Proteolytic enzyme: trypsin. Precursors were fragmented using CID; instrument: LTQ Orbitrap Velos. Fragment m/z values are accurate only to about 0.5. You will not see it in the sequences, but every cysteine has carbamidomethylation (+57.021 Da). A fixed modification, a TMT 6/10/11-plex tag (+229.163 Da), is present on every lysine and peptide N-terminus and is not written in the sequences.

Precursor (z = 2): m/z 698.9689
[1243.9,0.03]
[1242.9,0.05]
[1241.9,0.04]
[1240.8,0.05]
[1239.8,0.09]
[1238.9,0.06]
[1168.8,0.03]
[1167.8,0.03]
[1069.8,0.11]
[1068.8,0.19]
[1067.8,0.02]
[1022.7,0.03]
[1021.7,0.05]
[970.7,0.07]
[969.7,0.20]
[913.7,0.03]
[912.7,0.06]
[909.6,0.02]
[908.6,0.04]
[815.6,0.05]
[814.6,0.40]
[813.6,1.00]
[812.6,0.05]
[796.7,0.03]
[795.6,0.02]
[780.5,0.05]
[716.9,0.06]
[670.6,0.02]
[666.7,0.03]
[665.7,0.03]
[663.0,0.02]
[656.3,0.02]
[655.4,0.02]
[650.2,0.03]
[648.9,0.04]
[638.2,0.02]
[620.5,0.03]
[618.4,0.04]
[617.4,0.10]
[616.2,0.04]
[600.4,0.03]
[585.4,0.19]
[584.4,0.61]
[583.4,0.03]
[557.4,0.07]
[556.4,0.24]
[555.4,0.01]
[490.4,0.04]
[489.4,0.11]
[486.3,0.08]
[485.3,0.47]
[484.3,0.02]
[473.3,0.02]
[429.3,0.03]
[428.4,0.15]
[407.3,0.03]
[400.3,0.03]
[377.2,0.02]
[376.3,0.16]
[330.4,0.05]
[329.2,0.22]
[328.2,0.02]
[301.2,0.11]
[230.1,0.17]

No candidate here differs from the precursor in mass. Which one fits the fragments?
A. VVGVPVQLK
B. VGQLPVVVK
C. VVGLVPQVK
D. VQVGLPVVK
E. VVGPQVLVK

Best fit: A
b and y ion matches: 16 for A, 4 for B, 9 for C, 5 for D and 9 for E.

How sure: secure, 99%
Interpreted peaks:
376.3 y1
489.4 y2
617.4 y3
813.6 y5
407.3 y5^2
912.7 y6
969.7 y7
1068.8 y8
329.2 b1
428.4 b2
485.3 b3
584.4 b4
780.5 b6
908.6 b7
1021.7 b8
600.4 y3-17
795.6 y5-18
301.2 a1
400.3 a2
556.4 a4
377.2 y1 isotope
429.3 b2 isotope
486.3 b3 isotope
490.4 y2 isotope
585.4 b4 isotope
618.4 y3 isotope
814.6 y5 isotope
909.6 b7 isotope
913.7 y6 isotope
970.7 y7 isotope
1022.7 b8 isotope
1069.8 y8 isotope